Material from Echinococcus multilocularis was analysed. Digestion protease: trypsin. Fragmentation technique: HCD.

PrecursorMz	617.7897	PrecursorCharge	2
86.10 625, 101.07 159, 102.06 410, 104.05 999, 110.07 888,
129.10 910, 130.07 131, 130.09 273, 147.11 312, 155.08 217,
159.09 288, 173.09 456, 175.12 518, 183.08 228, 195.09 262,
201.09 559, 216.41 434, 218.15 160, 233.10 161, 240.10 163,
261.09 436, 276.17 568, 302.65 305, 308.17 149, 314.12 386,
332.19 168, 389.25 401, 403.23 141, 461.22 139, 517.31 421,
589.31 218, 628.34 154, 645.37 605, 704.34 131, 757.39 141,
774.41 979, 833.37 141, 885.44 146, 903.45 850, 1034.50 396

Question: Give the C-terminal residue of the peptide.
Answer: Arginine, symbol R.

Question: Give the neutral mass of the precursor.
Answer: Take the m/z, subtract 1.00728, multiply what remains by 2, and you get 1233.565 Da.

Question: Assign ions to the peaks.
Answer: y1 +R = 175.12; y2 +T = 276.17; y3 +L = 389.25; y4 +Q = 517.31; y5 +Q = 645.37; y6 +E = 774.41; y7 +E = 903.45; y8 +M = 1034.50; b2 +EA = 201.09; y5-NH3 = 628.34; y6-NH3 = 757.39; y7-H2O = 885.44; b2-H2O = 183.08; b3-H2O = 314.12; a1 = 102.06; a2 = 173.09; ME-CO internal = 233.10; ME internal = 261.09; Imm-L/I = 86.10; Imm-Q = 101.07; Imm-M = 104.05

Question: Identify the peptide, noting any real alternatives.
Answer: EAMEEQQLTR (prob. 99%)

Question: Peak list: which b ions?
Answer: b2.